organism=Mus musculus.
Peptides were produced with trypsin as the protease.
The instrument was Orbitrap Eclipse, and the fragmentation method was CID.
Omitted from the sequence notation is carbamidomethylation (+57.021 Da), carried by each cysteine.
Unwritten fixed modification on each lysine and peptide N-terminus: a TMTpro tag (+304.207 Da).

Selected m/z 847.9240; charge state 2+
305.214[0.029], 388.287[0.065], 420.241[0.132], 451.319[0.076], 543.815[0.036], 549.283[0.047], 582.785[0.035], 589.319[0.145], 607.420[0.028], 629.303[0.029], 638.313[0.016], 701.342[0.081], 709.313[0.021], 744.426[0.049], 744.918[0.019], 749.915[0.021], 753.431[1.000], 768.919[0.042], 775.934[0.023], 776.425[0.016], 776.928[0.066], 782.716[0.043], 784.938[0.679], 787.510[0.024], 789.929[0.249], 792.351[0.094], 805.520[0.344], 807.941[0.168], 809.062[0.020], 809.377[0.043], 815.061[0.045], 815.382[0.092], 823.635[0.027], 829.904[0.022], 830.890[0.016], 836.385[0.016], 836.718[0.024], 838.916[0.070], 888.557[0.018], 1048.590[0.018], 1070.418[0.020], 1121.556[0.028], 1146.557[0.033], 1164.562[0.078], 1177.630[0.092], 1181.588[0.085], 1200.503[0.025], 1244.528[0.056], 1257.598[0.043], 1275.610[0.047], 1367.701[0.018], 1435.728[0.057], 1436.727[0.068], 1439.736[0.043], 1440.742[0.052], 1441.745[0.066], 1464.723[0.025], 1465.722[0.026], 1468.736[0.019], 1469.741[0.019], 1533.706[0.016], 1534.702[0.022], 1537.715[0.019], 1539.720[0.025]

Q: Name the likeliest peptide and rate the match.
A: {"DECT[+79.9663]PTRK": "99%"}

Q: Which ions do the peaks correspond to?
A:
305.214,whole tag
420.241,b1
451.319,y1
549.283,b2
589.319,y7-H3PO4++
607.420,y2
629.303,y7-H2O++
638.313,y7++
709.313,b3
787.510,y4-H2O
792.351,b4-H3PO4
805.520,y4
838.916,precursor-H2O++
888.557,y5-H3PO4
1048.590,y6-H3PO4
1070.418,b6-H2O
1146.557,y6
1177.630,y7-H3PO4
1244.528,b7
1257.598,y7-H2O
1275.610,y7

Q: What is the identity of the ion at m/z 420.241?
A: m/z 420.241 = b1; the first residue (D), charge 1+.